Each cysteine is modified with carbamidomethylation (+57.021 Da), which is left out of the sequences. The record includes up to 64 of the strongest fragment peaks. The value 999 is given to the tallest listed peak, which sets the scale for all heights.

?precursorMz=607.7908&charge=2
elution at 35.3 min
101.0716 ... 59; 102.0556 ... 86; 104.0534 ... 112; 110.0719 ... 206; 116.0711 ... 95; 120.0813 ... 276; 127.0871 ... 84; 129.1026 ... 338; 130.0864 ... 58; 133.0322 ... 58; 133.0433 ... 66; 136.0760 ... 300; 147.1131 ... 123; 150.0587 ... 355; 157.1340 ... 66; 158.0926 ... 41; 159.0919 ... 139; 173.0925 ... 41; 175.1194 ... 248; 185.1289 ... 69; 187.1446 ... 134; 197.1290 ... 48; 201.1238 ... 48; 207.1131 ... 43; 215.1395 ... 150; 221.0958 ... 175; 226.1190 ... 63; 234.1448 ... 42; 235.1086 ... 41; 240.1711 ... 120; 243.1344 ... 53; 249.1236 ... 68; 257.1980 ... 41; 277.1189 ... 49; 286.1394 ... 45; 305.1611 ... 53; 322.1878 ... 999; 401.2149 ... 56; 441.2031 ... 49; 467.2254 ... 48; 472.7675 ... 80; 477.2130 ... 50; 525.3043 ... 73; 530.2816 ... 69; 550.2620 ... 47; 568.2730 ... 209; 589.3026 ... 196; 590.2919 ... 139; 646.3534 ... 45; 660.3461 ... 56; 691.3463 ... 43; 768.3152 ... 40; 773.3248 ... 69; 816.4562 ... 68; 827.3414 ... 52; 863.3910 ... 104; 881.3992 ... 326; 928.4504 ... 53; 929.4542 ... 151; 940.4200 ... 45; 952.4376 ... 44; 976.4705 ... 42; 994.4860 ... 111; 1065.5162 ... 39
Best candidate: ITDHTPSELAM (secure, 99%)
Mods: none
Calculated monoisotopic mass: 1213.5649 Da
Share of listed intensity explained: 31%
Bond coverage: 6 of 10
Neutral mass: 1213.567 Da
Specificity: one end was not made by the enzyme
Order not shown by the fragments: I1-T2, D3-H4, P6-E8
Peak annotations:
150.0587 y1
881.3992 b8
568.2730 b5
110.0719 imm H
221.0958 y2
215.1395 b2
187.1446 a2
104.0534 imm M
994.4860 b9
863.3910 b8-H2O
102.0556 imm E
441.2031 b8^2
467.2254 b4
197.1290 b2-H2O
286.1394 int. TPS
976.4705 b9-H2O
1065.5162 b10

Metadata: The sample was sourced from Actinia fragacea. Experimental condition: extract: SDT buffer protein extract, trypsin digest. Protease: trypsin. For these measurements the instrument was Q Exactive HF and fragmentation was done by HCD.